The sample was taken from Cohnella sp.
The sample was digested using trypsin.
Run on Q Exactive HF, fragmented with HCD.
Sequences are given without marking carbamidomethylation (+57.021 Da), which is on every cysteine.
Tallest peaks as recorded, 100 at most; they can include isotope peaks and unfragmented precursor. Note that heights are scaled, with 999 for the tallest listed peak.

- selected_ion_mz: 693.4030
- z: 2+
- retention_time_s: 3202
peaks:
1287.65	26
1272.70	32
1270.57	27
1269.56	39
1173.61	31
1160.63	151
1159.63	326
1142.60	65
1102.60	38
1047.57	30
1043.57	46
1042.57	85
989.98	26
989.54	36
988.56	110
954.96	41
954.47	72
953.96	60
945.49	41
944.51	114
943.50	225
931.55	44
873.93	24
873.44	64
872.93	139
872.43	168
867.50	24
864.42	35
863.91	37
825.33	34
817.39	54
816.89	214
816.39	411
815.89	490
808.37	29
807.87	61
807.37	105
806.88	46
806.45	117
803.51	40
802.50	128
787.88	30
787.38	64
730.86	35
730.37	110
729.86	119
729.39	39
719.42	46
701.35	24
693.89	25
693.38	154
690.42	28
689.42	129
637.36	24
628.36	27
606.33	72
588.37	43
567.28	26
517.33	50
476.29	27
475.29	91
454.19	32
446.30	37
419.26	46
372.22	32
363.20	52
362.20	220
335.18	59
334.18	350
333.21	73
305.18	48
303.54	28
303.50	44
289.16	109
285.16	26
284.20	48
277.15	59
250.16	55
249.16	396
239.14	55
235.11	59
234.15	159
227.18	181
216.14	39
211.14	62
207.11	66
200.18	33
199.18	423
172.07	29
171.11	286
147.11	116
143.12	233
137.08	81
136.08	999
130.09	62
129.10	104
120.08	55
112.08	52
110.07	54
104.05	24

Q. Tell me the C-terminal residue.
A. Lysine, symbol K.

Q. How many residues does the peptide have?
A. 14 residues.

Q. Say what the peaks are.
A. y(1) 147.11, y(3) 333.21, y(4) 446.30, y(5) 517.33, y(6) 588.37, y(7) 689.42, y(8) 802.50, y(9) 931.55, y(10) 988.56, y(11) 1102.60, y(12) 1159.63, y(13) 1272.70, b(2) 227.18, b(3) 284.20, y(1)-H2O 129.10, y(1)-NH3 130.09, y(12)-NH3 1142.60, b(6)-NH3 567.28, a(2) 199.18, int. LGN 285.16, a(2) isotope 200.18, y(7) isotope 690.42, y(8) isotope 803.51, y(12) isotope 1160.63

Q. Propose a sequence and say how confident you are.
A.
1. ILGNGELTAAISVK (0.95)
2. ILGNGELTAAIVSK (0.05)
These differ by one swap of neighbours.
Probable co-eluting peptide: VAYIGDGNNMVHSLMIGASK, 3+, precursor 693.01. Ions: b(2) 171.11, y(2) 234.15, y(3) 305.18, b(3) 334.18, y(4) 362.20, y(5) 475.29, y(6) 606.33, y(7) 719.42, y(8) 806.45, y(9) 943.50, y(10) 1042.57, y(11) 1173.61, y(12) 1287.65